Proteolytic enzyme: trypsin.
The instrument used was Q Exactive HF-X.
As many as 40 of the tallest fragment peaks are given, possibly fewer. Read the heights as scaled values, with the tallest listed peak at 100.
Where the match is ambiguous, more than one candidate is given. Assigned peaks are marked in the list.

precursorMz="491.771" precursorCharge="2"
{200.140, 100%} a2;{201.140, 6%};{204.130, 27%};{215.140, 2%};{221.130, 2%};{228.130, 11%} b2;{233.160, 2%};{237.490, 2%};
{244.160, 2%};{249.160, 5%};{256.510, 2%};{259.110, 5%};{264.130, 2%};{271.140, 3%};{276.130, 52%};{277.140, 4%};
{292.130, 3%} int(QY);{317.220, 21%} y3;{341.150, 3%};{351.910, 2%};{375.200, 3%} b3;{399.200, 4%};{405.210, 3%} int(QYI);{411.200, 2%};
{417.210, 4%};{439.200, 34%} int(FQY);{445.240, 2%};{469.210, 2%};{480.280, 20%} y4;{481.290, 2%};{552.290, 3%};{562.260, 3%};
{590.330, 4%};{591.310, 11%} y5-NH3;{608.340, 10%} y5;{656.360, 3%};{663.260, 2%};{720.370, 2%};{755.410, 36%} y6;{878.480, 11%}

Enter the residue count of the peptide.
Residue count: 8.

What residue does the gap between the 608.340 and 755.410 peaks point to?
For a gap of 147.070, the match is phenylalanine (F), with residue mass 147.068.

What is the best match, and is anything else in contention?
NIFQYIGK
Posterior probability: 98%